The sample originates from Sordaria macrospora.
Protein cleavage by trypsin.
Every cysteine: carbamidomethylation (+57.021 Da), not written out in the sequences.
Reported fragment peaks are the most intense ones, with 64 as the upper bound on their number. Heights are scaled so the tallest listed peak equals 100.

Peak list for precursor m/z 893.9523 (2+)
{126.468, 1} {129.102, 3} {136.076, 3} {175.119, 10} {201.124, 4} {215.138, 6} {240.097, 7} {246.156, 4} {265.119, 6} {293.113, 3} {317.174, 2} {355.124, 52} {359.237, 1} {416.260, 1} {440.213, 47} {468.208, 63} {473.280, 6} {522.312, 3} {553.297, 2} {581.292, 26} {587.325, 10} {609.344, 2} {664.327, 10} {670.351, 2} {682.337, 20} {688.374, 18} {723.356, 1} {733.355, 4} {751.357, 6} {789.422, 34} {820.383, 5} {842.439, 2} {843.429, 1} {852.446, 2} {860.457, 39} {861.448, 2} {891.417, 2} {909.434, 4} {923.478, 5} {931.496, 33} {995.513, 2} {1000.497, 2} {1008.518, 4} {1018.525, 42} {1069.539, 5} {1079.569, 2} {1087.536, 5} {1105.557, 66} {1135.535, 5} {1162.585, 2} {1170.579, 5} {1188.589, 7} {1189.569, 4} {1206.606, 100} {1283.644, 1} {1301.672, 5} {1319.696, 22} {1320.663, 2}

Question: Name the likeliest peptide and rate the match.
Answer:
1) (-17.03)-QQDLLTSSAATTNGGLAR | 99%

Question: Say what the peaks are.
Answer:
m/z 175.119: y1
m/z 246.156: y2
m/z 359.237: y3
m/z 416.260: y4
m/z 473.280: y5
m/z 587.325: y6
m/z 688.374: y7
m/z 789.422: y8
m/z 860.457: y9
m/z 931.496: y10
m/z 1018.525: y11
m/z 1105.557: y12
m/z 1206.606: y13
m/z 1319.696: y14
m/z 240.097: b2
m/z 355.124: b3
m/z 468.208: b4
m/z 581.292: b5
m/z 682.337: b6
m/z 842.439: y9-H2O
m/z 843.429: y9-NH3
m/z 1188.589: y13-H2O
m/z 1189.569: y13-NH3
m/z 1301.672: y14-H2O
m/z 664.327: b6-H2O
m/z 751.357: b7-H2O
m/z 909.434: b9-H2O
m/z 440.213: a4
m/z 553.297: a5
m/z 215.138: internal-LT

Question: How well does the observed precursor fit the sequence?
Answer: The calculated m/z is 893.9501, so the error is +2.4 ppm.

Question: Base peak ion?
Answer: What appears at m/z 1206.606 is y13, namely the last 13 residues (TSSAATTNGGLAR), charge 1+.

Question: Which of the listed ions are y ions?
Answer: y1, y2, y3, y4, y5, y6, y7, y8, y9, y10, y11, y12, y13 and y14.

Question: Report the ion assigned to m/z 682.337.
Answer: The ion observed at m/z 682.337 is b6. It represents the first 6 residues (QQDLLT), charge 1+.